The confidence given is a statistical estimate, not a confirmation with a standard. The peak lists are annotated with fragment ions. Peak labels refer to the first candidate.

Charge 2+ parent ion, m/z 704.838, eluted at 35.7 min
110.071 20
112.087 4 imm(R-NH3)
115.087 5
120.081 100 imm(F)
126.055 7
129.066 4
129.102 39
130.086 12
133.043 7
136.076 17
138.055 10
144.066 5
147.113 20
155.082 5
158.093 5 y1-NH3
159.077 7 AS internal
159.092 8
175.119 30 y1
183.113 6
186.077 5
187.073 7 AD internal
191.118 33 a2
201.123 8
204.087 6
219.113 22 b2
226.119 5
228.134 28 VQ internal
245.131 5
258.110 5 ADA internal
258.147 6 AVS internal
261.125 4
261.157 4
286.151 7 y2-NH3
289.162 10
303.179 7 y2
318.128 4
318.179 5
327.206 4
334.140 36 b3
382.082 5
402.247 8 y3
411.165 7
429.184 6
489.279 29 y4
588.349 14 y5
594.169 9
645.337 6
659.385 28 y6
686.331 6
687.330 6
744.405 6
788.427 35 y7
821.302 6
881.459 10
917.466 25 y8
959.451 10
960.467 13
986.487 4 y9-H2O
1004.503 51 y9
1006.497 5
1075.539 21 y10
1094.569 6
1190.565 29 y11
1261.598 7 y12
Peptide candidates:
#1 FADASEEAVSVQR (confidence 99%)
Modifications: none; Chemical formula: C59H93N17O23; Intensity explained: 63%; Backbone bonds with an ion: 12 of 12; From protein: CAP-Gly domain containing linker protein 1 (CLIP1, A0A5F9CSU4); Residues: 856-868; Protein's organism: Oryctolagus cuniculus; Neutral mass: 1407.661 Da; Residues the ladder does not order: none

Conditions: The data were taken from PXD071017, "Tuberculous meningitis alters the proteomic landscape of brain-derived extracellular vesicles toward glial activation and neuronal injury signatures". Sample organism: Oryctolagus cuniculus. Conditions of this sample: material: brain-derived extracellular vesicles. For digestion, trypsin was used. The measurements were made on Orbitrap Exploris 240.